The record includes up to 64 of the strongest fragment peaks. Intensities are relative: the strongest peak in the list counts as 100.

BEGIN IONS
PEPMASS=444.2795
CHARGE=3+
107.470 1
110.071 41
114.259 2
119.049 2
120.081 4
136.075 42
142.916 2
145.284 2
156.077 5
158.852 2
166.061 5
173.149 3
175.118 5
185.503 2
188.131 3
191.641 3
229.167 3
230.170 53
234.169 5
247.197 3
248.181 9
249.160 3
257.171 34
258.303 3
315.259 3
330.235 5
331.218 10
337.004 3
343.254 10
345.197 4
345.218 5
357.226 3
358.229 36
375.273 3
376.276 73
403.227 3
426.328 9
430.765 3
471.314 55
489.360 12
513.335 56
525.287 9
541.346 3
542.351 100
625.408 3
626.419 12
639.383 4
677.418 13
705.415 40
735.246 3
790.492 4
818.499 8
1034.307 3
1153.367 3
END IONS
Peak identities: 376.276: y1, 513.335: y2, 257.171: y2^2, 626.419: y3, 430.765: y5^2, 358.229: b1, 471.314: b2, 542.351: b3, 705.415: b4, 818.499: b5, 330.235: a1, 677.418: a4, 110.071: Imm-H, 136.075: Imm-Y, 230.170: whole tag
Putative peptide: [TMT6plex]-QLAYIHK[TMT6plex]
Match probability: 99%
Also possible: none found
Mods: a TMT 6/10/11-plex tag on the N-terminus and a TMT 6/10/11-plex tag on K7; Theoretical neutral mass: 1329.8175 Da; Error: -0.6 ppm; Backbone bonds with an ion: 6 of 6; Order not shown by the fragments: none

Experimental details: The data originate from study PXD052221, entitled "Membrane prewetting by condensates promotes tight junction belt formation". The sample was sourced from Canis lupus familiaris. Experimental condition: strain: MDCK-II. The digesting enzyme was trypsin. Instrument = Orbitrap Fusion Lumos.